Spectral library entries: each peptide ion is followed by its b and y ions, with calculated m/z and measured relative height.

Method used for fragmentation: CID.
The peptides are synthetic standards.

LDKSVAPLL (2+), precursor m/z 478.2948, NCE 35
(229.118,5) b2, (245.186,9) y2, (307.679,3) b6++, (342.239,62) y3, (356.205,36) b7++, (357.213,5) b3, (364.239,14) y7++, (412.747,69) b8++,
(413.276,100) y4, (421.753,14) y8++, (444.245,1) b4, (543.314,20) b5, (599.376,3) y6, (614.351,59) b6, (711.404,15) b7, (727.471,15) y7,
(824.488,35) b8, (842.498,5) y8

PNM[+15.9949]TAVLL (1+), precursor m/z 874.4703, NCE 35
(359.138,18) b3, (415.292,1) y4, (460.186,11) b4, (516.339,2) y5, (531.223,32) b5, (630.292,84) b6, (663.375,3) y6, (743.376,100) b7

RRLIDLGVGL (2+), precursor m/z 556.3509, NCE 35
(189.123,4) y2, (288.192,6) y3, (313.210,2) b2, (327.706,100) b5++, (345.213,3) y4, (384.248,6) b6++, (412.759,14) b7++, (426.294,2) b3,
(458.297,36) y5, (462.293,24) b8++, (490.804,30) b9++, (539.378,14) b4, (654.405,60) b5, (824.510,2) b7, (955.594,1) y9

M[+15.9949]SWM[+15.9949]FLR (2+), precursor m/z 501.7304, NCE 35
(175.119,36) y1, (235.075,25) b2, (288.203,25) y2, (384.697,29) y5++, (421.154,36) b3, (428.213,7) y6++, (435.271,75) y3, (568.189,18) b4,
(582.307,86) y4, (715.258,11) b5, (768.386,100) y5, (828.342,32) b6, (855.418,25) y6

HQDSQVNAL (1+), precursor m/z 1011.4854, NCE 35
(381.152,9) b3, (468.184,4) b4, (544.309,2) y5, (596.242,20) b5, (631.341,3) y6, (695.311,66) b6, (746.368,2) y7, (809.354,46) b7,
(874.427,10) y8, (880.391,100) b8

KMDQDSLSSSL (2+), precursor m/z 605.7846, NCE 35
(219.134,24) y2, (306.166,14) y3, (375.170,17) b3, (393.198,29) y4, (453.205,10) b8++, (503.228,12) b4, (506.282,12) y5, (540.237,43) b10++,
(593.314,12) y6, (618.255,14) b5, (705.287,14) b6, (708.341,10) y7, (818.371,100) b7, (836.400,5) y8, (905.403,64) b8, (951.427,7) y9,
(992.435,64) b9, (1079.467,24) b10

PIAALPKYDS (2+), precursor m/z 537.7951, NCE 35
(211.144,22) b2, (221.077,1) y2, (282.181,21) b3, (353.218,25) b4, (384.140,2) y3, (397.208,2) y7++, (427.760,8) b8++, (432.727,5) y8++,
(466.302,38) b5, (485.274,47) b9++, (489.269,3) y9++, (512.235,3) y4, (609.288,78) y5, (691.450,3) b7, (722.372,23) y6, (793.409,24) y7,
(854.513,4) b8, (864.446,100) y8, (969.540,5) b9, (977.530,5) y9

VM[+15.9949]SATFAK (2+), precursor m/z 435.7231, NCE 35
(147.113,2) y1, (218.150,2) y2, (247.111,18) b2, (334.143,6) b3, (365.218,3) y3, (386.189,9) y7++, (405.180,2) b4, (466.266,3) y4,
(537.303,7) y5, (624.335,100) y6, (724.333,1) b7, (771.371,11) y7

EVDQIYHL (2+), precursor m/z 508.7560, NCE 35
(229.118,5) b2, (269.161,35) y2, (337.187,3) y5++, (344.145,3) b3, (394.701,21) y6++, (432.224,100) y3, (443.209,5) b7++, (444.235,3) y7++,
(472.204,5) b4, (545.308,68) y4, (585.288,6) b5, (673.367,8) y5, (748.351,4) b6, (788.394,23) y6

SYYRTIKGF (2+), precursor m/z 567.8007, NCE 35
(166.086,3) y1, (223.108,60) y2, (251.103,11) b2, (285.637,1) b4++, (351.203,29) y3, (414.166,2) b3, (442.753,18) y7++, (456.751,8) b7++,
(464.287,3) y4, (485.261,55) b8++, (524.285,6) y8++, (671.315,8) b5, (721.436,9) y6, (784.399,100) b6, (884.499,28) y7, (912.494,48) b7,
(969.515,3) b8